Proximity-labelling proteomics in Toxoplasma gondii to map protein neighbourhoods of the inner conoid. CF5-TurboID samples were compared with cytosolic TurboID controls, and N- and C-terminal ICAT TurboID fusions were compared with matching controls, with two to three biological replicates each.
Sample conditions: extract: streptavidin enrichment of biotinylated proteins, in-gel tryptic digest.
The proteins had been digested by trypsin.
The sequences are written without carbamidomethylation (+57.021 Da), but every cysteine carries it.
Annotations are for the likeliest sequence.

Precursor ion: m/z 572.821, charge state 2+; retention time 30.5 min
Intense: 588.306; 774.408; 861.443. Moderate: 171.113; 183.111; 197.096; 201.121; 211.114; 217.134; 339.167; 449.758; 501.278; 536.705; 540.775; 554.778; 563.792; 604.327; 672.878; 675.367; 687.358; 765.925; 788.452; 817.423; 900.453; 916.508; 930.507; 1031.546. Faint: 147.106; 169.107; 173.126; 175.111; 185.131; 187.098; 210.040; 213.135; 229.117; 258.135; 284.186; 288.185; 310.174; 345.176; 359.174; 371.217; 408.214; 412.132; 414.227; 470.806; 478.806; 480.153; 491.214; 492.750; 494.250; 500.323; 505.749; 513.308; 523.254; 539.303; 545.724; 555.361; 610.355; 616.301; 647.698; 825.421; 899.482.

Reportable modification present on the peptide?
None.

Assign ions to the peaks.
{"y9": 861.443, "y6": 588.306, "y8": 774.408, "y11": 1031.546, "y5": 501.278, "b2": 171.113, "b10": 899.482, "int GISS": 345.176}

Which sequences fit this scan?
IGISSVSSPAAR (confident)